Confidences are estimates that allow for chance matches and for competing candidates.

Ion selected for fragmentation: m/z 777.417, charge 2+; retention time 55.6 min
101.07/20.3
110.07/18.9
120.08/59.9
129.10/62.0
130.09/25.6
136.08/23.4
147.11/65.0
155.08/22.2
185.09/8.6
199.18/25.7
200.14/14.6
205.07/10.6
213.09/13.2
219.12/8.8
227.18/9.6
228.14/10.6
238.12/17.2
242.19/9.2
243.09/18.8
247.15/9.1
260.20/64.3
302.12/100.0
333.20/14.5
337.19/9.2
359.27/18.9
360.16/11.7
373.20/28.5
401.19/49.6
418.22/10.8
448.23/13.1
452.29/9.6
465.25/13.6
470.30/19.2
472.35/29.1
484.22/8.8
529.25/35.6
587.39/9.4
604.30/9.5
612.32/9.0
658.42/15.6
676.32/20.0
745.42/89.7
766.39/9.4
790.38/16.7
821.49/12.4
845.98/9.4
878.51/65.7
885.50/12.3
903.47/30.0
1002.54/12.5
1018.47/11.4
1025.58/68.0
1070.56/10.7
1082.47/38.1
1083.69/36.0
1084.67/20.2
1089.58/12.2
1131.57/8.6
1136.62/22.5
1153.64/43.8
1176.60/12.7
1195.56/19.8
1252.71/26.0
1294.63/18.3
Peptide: PGM[Oxidation]VQFGYADLVIK (0.98)
Modified residues: oxidation on M3; Molecular formula: C72H112N16O20S; Theoretical neutral mass: 1552.7960 Da; Matched intensity: 75%; Cleavages seen: 12 of 13; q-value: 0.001; Cleavage: one end was not made by the enzyme
Peak labels: immonium Q (101.07) | immonium F (120.08) | y1-H2O (129.10) | y1-NH3 (130.09) | immonium Y (136.08) | y1 (147.11) | b2 (155.08) | int VQ-CO (200.14) | int GM[Oxidation] (205.07) | int VQ (228.14) | b3-CH4SO (238.12) | y2-H2O (242.19) | y2 (260.20) | b3 (302.12) | b4-CH4SO (337.19) | y3 (359.27) | a4 (373.20) | b4 (401.19) | b5-CH4SO (465.25) | y4 (472.35) | b5 (529.25) | y5 (587.39) | b6-CH4SO (612.32) | y6 (658.42) | b6 (676.32) | precursor-CH4SO^2 (745.42) | y7 (821.49) | y8 (878.51) | b10-CH4SO (1018.47) | y9 (1025.58) | b10 (1082.47) | b11-CH4SO (1131.57) | y10-NH3 (1136.62) | y10 (1153.64) | b11 (1195.56) | y11 (1252.71) | b12 (1294.63)

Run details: Conditions of this sample: material: bacterial cells; medium: meat simulation medium; time: exponential growth phase. Digestion protease: trypsin. Instrument: Q Exactive HF-X, HCD.